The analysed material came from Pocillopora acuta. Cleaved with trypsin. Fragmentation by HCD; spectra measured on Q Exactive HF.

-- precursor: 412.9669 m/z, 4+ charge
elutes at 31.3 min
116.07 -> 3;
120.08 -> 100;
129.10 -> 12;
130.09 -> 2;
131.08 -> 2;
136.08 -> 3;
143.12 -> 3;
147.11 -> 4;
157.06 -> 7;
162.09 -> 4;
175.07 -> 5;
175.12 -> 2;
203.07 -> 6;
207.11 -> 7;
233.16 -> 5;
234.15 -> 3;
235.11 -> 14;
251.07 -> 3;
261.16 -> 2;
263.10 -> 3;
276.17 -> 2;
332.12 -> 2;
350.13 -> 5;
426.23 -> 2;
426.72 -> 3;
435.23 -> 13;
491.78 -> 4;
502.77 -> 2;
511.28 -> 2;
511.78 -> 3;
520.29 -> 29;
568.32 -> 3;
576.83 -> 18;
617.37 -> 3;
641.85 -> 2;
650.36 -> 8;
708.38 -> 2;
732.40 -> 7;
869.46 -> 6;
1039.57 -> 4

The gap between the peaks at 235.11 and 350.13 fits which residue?
The difference is 115.02, which corresponds to aspartate (D), residue mass 115.03.

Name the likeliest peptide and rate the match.
- FSDFLGLHDRLNSK (prob. 0.99)

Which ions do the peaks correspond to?
147.11 = y1; 234.15 = y2; 617.37 = y5; 732.40 = y6; 869.46 = y7; 435.23 = y7^2; 491.78 = y8^2; 1039.57 = y9; 520.29 = y9^2; 576.83 = y10^2; 650.36 = y11^2; 235.11 = b2; 350.13 = b3; 129.10 = y1-H2O; 130.09 = y1-NH3; 426.23 = y7-H2O^2; 426.72 = y7-NH3^2; 511.28 = y9-H2O^2; 511.78 = y9-NH3^2; 568.32 = y10-NH3^2; 641.85 = y11-NH3^2; 332.12 = b3-H2O; 207.11 = a2; 175.07 = int(SD-CO); 203.07 = int(SD); 233.16 = int(FL-CO); 261.16 = int(FL); 263.10 = int(DF); 120.08 = imm. F

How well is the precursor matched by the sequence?
Computed m/z 412.9665, giving +1.0 ppm error.